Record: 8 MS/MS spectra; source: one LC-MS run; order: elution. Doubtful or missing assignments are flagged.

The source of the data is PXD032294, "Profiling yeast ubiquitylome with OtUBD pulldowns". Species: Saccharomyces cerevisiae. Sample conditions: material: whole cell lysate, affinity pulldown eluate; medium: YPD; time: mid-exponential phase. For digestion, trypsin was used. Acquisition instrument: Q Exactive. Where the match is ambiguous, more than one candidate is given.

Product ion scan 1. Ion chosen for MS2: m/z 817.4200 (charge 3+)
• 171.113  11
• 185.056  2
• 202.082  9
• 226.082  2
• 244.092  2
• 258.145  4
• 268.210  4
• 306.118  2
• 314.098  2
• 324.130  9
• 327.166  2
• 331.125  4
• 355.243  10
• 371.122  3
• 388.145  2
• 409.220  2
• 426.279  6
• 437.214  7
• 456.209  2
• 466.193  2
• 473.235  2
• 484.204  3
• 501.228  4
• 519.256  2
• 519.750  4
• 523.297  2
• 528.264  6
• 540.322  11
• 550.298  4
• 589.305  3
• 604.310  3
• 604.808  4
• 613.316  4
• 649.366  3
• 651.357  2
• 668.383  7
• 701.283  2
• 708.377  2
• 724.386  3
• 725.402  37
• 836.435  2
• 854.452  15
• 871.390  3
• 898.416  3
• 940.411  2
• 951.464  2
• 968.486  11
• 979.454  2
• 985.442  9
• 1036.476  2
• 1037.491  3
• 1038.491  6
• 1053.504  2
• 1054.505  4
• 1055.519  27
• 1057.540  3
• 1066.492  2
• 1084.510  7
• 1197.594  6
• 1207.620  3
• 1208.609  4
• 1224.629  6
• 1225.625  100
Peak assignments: {"y14²⁺": 854.452, "b12": 1225.625, "b12-H2O": 1207.620, "internal AGSD": 331.125}
ID: FLYTAGSDGIISC[+45.9877]WNLQTRKK selected as M+3
Match confidence: 0.20
Other candidates: KIYYPNLTSKETLTNYDMVR selected as M+1 - 0.10

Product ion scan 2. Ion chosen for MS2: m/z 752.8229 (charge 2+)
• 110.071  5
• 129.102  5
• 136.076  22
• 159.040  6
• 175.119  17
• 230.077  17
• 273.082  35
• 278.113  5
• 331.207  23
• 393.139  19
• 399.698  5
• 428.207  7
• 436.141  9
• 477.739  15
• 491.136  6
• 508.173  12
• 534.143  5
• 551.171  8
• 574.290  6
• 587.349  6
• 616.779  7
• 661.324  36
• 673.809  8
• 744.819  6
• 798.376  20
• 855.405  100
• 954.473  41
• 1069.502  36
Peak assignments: {"y1": 175.119, "y3": 331.207, "y5": 574.290, "y6": 661.324, "y7": 798.376, "y7²⁺": 399.698, "y8": 855.405, "y8²⁺": 428.207, "y9": 954.473, "y9²⁺": 477.739, "y10": 1069.502, "y11²⁺": 616.779, "y12²⁺": 673.809, "b1": 159.040, "b2": 273.082, "b3": 436.141, "b4": 551.171, "b4-NH3": 534.143, "internal NY": 278.113, "internal NYD": 393.139, "immonium H": 110.071, "immonium Y": 136.076}
ID: [+43.0058]-DNYDVGHSNEGVR
Match confidence: 0.85
Elemental formula: C60H89N21O25; Monoisotopic mass: 1503.6338 Da; Protein match: Protein PAL1 (PAL1, Q05518); Order not shown by the fragments: N9-E10, G11-V12

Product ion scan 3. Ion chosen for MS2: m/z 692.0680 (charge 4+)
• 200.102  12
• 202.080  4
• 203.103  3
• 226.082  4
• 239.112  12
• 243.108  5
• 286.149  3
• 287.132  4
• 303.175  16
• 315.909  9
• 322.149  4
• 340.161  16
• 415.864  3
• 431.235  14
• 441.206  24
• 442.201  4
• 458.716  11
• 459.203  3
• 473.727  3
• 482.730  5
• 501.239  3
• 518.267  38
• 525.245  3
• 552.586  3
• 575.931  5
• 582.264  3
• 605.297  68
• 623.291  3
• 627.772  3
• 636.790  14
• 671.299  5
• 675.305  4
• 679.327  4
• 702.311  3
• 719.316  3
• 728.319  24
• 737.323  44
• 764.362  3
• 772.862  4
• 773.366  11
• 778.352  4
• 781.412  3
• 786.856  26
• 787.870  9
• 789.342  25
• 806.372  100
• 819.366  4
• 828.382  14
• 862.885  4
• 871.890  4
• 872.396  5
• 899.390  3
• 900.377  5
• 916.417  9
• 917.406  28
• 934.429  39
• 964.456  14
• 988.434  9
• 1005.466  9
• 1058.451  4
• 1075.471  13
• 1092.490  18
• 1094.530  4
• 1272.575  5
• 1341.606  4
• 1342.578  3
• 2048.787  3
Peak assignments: {"y2": 303.175, "y3": 431.235, "y4": 518.267, "y5": 605.297, "y7": 806.372, "y8": 934.429, "y9": 1005.466, "y10": 1092.490, "b2": 203.103, "b3": 340.161, "b4": 441.206, "b11": 1272.575, "b11²⁺": 636.790, "b13²⁺": 737.323, "b14²⁺": 786.856, "b17²⁺": 916.417, "y2-NH3": 286.149, "y4-NH3": 501.239, "y6-NH3": 675.305, "y7-NH3": 789.342, "y8-NH3": 917.406, "y8-H2O²⁺": 458.716, "y8-NH3²⁺": 459.203, "y9-NH3": 988.434, "y10-NH3": 1075.471, "b3-H2O": 322.149, "b9-H3PO4": 964.456, "b9-H3PO4²⁺": 482.730, "b12-H2O": 1341.606, "b12-NH3": 1342.578, "b12-H2O²⁺": 671.299, "b13-H2O²⁺": 728.319, "b14-NH3²⁺": 778.352, "b15-H2O²⁺": 828.382, "b16-H2O²⁺": 871.890, "b16-NH3²⁺": 872.396, "internal AQ": 200.102, "internal SN": 202.080, "internal TH": 239.112, "internal QN": 243.108, "internal SAQ": 287.132}
ID: TTHTPNRSS[+79.9663]PLSNVTSAQNSSSQQR
Match confidence: 0.75
Other candidates: TTHTPNRS[+79.9663]SPLSNVTSAQNSSSQQR - 0.20
Protein match: Transcriptional activator of sulfur metabolism MET4 (MET4, P32389)

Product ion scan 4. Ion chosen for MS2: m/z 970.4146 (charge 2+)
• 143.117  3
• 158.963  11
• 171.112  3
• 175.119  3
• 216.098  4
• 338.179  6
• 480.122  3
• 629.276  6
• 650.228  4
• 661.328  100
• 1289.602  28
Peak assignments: {"y1": 175.119, "y2": 338.179, "y5": 661.328, "y11": 1289.602, "b2": 171.112, "b6": 650.228, "a2": 143.117, "internal NT": 216.098, "internal C[+45.9877]DNT": 480.122, "internal PSIDTD": 629.276}
ID: AVC[+45.9877]DNTPSIDTDPPEYR selected as M+1
Match confidence: 0.90
Elemental formula: C80H123N21O31S2; Monoisotopic mass: 1937.8135 Da; Order not shown by the fragments: A1-V2, C3-T6, P7-D12, P13-E15

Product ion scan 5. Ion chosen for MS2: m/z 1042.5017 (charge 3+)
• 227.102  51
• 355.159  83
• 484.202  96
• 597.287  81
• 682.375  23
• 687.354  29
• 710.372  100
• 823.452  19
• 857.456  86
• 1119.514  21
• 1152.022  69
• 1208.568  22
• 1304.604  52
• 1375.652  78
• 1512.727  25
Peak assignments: {"y7": 687.354, "y9": 857.456, "y14": 1304.604, "y15": 1375.652, "y16": 1512.727, "y23²⁺": 1152.022, "y24²⁺": 1208.568, "b2": 227.102, "b3": 355.159, "b4": 484.202, "b5": 597.287, "b6": 710.372, "b7": 823.452, "a6": 682.375}
ID: PEQELLIGQEM[+15.9949]N[+0.9840]TLHAGSSTDGINVGNAGR
Match confidence: 0.70
Other candidates: PEQELLIGQ[+0.9840]EM[+15.9949]NTLHAGSSTDGINVGNAGR - 0.15
Protein match: Metal homeostatis protein BSD2 (BSD2, P38356)

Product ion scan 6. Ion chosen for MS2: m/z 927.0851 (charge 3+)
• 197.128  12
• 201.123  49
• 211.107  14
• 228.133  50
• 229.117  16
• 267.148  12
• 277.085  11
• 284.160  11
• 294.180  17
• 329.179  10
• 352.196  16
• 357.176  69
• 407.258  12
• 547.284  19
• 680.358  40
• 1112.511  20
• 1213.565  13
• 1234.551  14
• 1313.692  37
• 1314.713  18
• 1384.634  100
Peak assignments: {"y2": 294.180, "y3": 407.258, "y6": 680.358, "y10": 1112.511, "b2": 228.133, "b3": 329.179, "b2-NH3": 211.107}
ID: LNTTVENWFYNM[+15.9949]HSETDGSELFK selected as M+1
Match confidence: 0.75
Other candidates: LNTTVENW[+15.9949]FYNMHSETDGSELFK selected as M+1 - 0.15
Protein match: Nucleoporin NUP120 (NUP120, P35729)

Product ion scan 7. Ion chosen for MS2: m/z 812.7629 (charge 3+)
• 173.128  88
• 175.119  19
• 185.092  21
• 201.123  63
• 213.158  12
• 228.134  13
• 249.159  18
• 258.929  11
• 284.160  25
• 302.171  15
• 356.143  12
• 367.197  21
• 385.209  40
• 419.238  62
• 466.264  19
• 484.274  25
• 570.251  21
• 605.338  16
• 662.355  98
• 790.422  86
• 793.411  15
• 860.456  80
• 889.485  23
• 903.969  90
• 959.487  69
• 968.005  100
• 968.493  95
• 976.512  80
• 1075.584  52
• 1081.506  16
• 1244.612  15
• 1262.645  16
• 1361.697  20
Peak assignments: {"y1": 175.119, "y3": 419.238, "y5": 605.338, "y6": 662.355, "y7": 790.422, "y8": 889.485, "y9": 976.512, "y10": 1075.584, "y16²⁺": 860.456, "y17²⁺": 903.969, "y18²⁺": 968.005, "b2": 201.123, "b3": 302.171, "b12": 1262.645, "b13": 1361.697, "y9-NH3": 959.487, "b3-H2O": 284.160, "b4-H2O": 385.209, "b5-H2O": 484.274, "b12-H2O": 1244.612, "a2": 173.128, "internal SP": 185.092, "internal VQ": 228.134}
ID: SLTTVQSPPLESVVSVQGSVPFR with a sodium ion in place of a proton (+21.982 Da) (unlocalised)
Match confidence: 0.90
Protein match: Protein LDB19 (LDB19, Q12502)

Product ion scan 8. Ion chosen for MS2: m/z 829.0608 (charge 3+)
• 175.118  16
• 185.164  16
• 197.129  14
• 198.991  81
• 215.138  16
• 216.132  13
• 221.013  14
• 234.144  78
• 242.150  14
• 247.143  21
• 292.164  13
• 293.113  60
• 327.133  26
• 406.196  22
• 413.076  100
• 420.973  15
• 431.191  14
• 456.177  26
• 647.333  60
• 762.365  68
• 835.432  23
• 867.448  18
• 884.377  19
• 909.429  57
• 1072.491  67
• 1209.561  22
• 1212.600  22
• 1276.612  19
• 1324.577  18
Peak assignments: {"y2": 234.144, "y6": 647.333, "y7": 762.365, "y8": 909.429, "y9": 1072.491, "y11": 1324.577, "b2": 292.164, "b10": 1276.612, "y2-H2O": 216.132, "internal QI": 242.150, "internal YE": 293.113, "internal YY": 327.133, "internal YEI": 406.196, "internal YYE": 456.177}
ID: KYYEIVAFFDHYFN[+0.9840]GDQISK
Match confidence: 0.90
Elemental formula: C119H161N25O34; Monoisotopic mass: 2484.1638 Da; Protein match: Vacuolar transporter chaperone complex subunit 4 (VTC4, P47075); Order not shown by the fragments: K1-Y2, Y3-F9, G15-I18, S19-K20